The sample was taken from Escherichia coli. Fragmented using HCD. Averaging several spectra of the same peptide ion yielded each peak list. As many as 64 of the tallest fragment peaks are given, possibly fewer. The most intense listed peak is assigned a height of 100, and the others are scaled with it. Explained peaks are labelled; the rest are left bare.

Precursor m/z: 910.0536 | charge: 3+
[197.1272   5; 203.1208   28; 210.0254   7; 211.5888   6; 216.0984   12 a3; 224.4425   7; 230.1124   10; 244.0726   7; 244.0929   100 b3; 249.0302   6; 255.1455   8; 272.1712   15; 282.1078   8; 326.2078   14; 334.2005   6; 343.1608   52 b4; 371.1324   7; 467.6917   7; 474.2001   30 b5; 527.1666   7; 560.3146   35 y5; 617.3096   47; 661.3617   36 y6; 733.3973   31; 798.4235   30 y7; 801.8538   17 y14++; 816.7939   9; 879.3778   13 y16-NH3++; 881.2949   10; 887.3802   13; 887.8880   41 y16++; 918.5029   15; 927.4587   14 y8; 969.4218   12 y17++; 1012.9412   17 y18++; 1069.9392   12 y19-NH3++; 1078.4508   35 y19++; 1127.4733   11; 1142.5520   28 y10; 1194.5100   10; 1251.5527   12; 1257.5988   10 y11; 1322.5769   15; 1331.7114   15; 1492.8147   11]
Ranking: {"DGAVMVMSYGN[Deamidated]SEEDSQEHTGSQLR": "near certain"}
Modified residues: deamidation on N11
Elemental formula: C109H170N32O46S2
Explained intensity: 59%
Cleavages seen: 14 of 24
Source protein: Alkaline phosphatase (phoA, P00634)
Position in protein: 416-440
Species: Escherichia coli
Order not fixed by the main ion series: D1-A3, G10-N11, S12-E14, S16-Q17, G21-R25